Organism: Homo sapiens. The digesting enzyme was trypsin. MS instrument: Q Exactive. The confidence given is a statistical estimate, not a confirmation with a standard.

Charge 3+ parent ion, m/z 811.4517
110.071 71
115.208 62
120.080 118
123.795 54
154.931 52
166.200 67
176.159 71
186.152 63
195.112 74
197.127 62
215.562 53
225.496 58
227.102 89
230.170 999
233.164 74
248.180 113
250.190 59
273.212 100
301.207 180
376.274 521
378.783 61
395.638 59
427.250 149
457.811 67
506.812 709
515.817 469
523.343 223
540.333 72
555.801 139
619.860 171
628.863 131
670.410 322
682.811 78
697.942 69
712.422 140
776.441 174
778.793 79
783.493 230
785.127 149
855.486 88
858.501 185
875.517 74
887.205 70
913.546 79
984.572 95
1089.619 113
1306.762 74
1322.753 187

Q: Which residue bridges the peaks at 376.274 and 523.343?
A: Here the gap is 147.069, a match for phenylalanine (F) with its residue mass of 147.068.

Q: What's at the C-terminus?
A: Lysine [K].

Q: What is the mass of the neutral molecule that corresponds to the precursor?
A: By the relation M = (m/z − 1.00728) × 3, M is 2431.333 Da.

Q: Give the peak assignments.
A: imm(F) at 120.080; int. PE at 227.102; cleaved tag at 230.170; a1 at 273.212; b1 at 301.207; y1 at 376.274; b3-H3PO4 at 427.250; b6-H3PO4²⁺ at 506.812; y2 at 523.343; b4-H3PO4 at 540.333; b6²⁺ at 555.801; b8-H3PO4²⁺ at 619.860; y3 at 670.410; b11-H3PO4²⁺ at 776.441; p-H3PO4³⁺ at 778.793; y4 at 783.493; y9 at 1322.753

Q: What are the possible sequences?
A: (+229.16)-AGS(+79.97)LK(+229.16)DPEIAELFFK(+229.16), almost certain

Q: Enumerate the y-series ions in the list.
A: y1, y2, y3, y4 and y9.

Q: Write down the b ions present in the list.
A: b1 and b6.

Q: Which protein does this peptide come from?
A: Serine/threonine-protein kinase TAO1 (TAOK1, Q7L7X3), residues 7 to 21.